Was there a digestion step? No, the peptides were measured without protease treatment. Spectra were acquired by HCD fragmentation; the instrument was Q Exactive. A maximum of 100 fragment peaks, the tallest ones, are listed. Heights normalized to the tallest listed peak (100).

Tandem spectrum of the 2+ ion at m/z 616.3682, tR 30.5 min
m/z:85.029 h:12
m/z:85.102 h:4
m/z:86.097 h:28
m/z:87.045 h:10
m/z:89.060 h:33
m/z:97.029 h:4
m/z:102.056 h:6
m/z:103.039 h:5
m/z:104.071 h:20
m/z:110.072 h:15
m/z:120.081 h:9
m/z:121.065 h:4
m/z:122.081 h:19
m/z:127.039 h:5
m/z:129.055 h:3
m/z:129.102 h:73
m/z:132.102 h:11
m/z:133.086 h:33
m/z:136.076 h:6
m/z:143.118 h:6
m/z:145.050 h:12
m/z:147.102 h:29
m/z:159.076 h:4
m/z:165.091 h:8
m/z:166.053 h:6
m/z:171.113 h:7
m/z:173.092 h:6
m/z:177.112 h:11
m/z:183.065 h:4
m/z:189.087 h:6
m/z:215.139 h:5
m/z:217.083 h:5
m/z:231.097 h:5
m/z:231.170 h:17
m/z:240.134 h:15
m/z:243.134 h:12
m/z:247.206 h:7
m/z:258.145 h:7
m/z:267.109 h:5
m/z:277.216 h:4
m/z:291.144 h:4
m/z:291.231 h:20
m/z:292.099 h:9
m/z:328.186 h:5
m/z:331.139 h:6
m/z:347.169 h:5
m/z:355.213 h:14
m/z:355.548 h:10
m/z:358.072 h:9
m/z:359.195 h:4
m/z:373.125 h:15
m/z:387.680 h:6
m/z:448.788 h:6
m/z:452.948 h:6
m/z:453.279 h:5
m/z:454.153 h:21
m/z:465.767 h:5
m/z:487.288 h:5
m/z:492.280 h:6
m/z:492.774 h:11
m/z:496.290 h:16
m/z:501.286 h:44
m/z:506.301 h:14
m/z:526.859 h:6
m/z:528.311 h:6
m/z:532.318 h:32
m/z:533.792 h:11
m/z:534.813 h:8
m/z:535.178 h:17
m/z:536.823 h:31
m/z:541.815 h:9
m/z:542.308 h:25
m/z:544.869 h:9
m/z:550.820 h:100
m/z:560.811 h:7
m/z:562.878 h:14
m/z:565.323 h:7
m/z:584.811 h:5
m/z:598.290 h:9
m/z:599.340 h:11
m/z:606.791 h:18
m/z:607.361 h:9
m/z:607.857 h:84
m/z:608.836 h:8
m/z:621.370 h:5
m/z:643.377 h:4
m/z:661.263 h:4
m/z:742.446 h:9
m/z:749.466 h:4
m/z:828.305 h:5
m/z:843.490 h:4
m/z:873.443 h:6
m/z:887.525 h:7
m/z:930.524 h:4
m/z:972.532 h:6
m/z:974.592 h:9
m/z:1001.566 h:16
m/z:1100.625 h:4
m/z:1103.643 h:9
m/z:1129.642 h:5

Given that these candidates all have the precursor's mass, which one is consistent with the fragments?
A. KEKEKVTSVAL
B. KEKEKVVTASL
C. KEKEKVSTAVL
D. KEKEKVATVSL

C
How many b and y ions does each candidate match? 11 for A, 8 for B, 13 for C and 8 for D.

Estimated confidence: 99%
Fragment assignments: 86.097 [imm(L/I)], 102.056 [imm(E)], 132.102 [y1+], 231.170 [y2+], 240.134 [b2-H2O+], 258.145 [b2+], 359.195 [VSTA internal], 465.767 [b8++], 492.280 [b9-H2O++], 492.774 [b9-NH3++], 501.286 [b9++], 541.815 [b10-H2O++], 542.308 [b10-NH3++], 550.820 [b10++], 607.361 [parent-H2O++], 607.857 [parent-NH3++], 643.377 [b5+], 742.446 [b6+], 930.524 [b8+], 974.592 [y9+], 1001.566 [b9+], 1100.625 [b10+], 1103.643 [y10+]